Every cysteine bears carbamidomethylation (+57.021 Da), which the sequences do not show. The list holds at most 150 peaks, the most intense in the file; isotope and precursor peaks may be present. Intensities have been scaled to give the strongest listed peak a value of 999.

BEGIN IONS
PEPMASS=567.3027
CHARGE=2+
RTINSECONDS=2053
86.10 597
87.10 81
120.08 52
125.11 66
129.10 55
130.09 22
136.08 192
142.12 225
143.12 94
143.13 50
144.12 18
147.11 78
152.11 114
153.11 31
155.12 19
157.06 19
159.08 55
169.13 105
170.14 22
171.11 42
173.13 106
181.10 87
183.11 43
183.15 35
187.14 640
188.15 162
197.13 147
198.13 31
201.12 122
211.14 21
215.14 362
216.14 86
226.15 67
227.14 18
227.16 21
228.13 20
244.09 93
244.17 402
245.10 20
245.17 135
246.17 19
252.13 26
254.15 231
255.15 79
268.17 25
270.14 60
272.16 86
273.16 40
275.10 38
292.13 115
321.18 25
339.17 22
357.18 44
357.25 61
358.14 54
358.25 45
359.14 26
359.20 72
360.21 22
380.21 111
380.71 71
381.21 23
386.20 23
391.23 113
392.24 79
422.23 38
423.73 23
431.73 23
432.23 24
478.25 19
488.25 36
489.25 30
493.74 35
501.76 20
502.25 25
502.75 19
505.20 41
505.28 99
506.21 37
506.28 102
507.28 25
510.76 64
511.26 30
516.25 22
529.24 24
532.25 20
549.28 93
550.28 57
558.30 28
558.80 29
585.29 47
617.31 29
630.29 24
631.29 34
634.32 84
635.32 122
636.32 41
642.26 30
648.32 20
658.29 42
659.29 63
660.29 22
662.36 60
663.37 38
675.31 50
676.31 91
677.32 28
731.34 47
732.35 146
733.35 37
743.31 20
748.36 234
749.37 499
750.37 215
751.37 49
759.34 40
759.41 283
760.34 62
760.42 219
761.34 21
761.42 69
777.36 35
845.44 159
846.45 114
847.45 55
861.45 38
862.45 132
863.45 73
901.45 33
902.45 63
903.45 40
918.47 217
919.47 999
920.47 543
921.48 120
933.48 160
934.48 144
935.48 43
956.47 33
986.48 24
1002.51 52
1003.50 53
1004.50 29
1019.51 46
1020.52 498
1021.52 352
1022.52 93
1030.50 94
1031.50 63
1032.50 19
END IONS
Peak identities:
* 86.10 = Imm-L/I
* 1020.52 = y9
* 1021.52 = y9 iso1
* 759.41 = y6
* 760.42 = y6 iso1
* 933.48 = y8
* 934.48 = y8 iso1
* 201.12 = b2
* 380.21 = y6++
* 173.13 = a2
* 1022.52 = y9 iso2
* 549.28 = y4
* 87.10 = Imm-L/I iso1
* 359.20 = y3
* 380.71 = y6++ iso1
* 761.42 = y6 iso2
* 510.76 = y9++
* 270.14 = b3-H2O
* 662.36 = y5
* 550.28 = y4 iso1
* 1003.50 = y9-H2O iso1
* 1002.51 = y9-H2O
* 357.18 = b4-H2O
* 935.48 = y8 iso2
* 183.11 = b2-H2O
* 663.37 = y5 iso1
* 488.25 = internal SPLW(+3.99)
* 511.26 = y9++ iso1
* 1004.50 = y9-H2O iso2
* 558.80 = p-H2O++ iso1
* 558.30 = p-H2O++
* 502.25 = y9-H2O++ iso1
* 423.73 = y7++
* 381.21 = y6++ iso2
* 360.21 = y3 iso1
* 501.76 = y9-H2O++
* 532.25 = y4-NH3
* 502.75 = y9-H2O++ iso2
First choice: LSSSPLW(+3.99)SPR
Confidence in the match: 0.90
Other possibilities: n/a
Calculated monoisotopic mass: 1132.5877 Da; Precursor error: +2.8 ppm; Share of listed intensity explained: 28%; Bond coverage: 7 of 9; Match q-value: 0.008

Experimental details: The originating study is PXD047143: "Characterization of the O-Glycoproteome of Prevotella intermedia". The sample material stems from Prevotella intermedia ATCC 25611 = DSM 20706. Digestion of the proteins employed trypsin. Source instrument: Orbitrap Fusion Lumos.